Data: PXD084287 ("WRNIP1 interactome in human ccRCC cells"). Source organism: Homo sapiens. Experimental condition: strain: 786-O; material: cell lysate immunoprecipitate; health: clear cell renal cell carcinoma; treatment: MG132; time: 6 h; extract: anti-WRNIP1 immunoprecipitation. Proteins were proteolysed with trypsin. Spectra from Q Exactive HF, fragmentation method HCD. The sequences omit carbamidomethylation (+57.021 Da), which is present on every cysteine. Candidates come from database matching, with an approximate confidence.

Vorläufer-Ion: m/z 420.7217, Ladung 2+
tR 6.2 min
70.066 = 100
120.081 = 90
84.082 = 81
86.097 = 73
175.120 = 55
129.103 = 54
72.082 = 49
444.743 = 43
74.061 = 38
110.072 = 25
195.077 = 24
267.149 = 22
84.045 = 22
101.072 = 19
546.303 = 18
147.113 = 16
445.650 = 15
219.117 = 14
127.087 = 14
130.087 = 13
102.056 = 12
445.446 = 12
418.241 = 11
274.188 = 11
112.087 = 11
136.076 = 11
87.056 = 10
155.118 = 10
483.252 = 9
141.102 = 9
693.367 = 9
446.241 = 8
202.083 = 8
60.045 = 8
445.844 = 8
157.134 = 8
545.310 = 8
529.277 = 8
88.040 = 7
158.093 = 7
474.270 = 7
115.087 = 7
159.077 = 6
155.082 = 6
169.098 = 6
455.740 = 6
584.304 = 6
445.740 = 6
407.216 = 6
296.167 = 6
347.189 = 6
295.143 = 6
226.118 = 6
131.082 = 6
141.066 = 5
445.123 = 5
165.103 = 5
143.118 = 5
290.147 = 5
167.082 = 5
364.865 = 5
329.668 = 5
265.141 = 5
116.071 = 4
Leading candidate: unassigned